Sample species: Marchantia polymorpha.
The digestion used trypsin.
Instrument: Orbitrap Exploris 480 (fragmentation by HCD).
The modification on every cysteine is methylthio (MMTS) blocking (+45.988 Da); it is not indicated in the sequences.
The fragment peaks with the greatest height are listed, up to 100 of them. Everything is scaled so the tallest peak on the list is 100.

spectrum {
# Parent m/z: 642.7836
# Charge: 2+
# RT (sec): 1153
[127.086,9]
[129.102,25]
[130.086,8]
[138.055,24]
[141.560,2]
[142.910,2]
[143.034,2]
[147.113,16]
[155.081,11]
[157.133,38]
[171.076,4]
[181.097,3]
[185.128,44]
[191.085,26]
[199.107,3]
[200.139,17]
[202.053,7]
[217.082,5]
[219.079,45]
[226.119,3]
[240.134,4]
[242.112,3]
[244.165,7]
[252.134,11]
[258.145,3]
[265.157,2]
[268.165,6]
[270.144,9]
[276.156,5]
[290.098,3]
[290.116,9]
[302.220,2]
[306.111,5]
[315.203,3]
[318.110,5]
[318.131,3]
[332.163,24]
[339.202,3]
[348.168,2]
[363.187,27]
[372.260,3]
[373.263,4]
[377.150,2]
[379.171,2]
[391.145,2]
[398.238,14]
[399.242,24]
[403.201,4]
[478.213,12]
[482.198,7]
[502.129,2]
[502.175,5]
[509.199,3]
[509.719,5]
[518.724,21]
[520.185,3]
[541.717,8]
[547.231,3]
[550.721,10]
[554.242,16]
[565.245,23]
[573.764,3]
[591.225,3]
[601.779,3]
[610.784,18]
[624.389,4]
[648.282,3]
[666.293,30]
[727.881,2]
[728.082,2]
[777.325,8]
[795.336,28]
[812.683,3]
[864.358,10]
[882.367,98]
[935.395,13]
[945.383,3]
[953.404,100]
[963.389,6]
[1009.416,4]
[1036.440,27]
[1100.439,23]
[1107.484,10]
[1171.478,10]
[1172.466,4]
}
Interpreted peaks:
| m/z | ion |
|---|---|
| 953.40 | y9 |
| 882.37 | y8 |
| 219.08 | internal AM[Oxidation] |
| 185.13 | b2 |
| 157.13 | a2 |
| 666.29 | y6 |
| 795.34 | y7 |
| 1036.44 | y10-CH4SO |
| 363.19 | y3 |
| 191.09 | internal AM[Oxidation]-CO |
| 129.10 | y1-H2O |
| 332.16 | b3 |
| 1100.44 | y10 |
| 565.25 | y5 |
| 518.72 | y10-CH4SO 2+ |
| 610.78 | prec-CH4SO 2+ |
| 147.11 | y1 |
| 935.40 | y9-H2O |
| 478.21 | y4 |
| 550.72 | y10 2+ |
| 1107.48 | y11-CH4SO |
| 864.36 | y8-H2O |
| 1171.48 | y11 |
| 290.12 | internal AM[Oxidation]A |
| 777.33 | y7-H2O |
| 130.09 | y1-NH3 |
| 541.72 | y10-H2O 2+ |
| 268.17 | b3-CH4SO |
| 306.11 | internal M[Oxidation]AS |
| 276.16 | y2 |
| 217.08 | internal SE |
| 1009.42 | b10 |
| 403.20 | b4 |
| 290.10 | internal SDS |
| 258.15 | y2-H2O |
| 339.20 | b4-CH4SO |
| 648.28 | y6-H2O |
| 547.23 | y5-H2O |
| 318.13 | internal SET |
| 391.15 | internal TSDS |
| 377.15 | internal AM[Oxidation]AS |
Candidates: {"LAM[Oxidation]ASETSDSEK": "near certain, 99%"}
Modifications: oxidation on M3; Formula: C50H85N13O24S; Calculated mass: 1283.5551 Da; Error: -1.9 ppm; Explained intensity: 75%; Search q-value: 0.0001; Precursor neutral mass: 1283.553 Da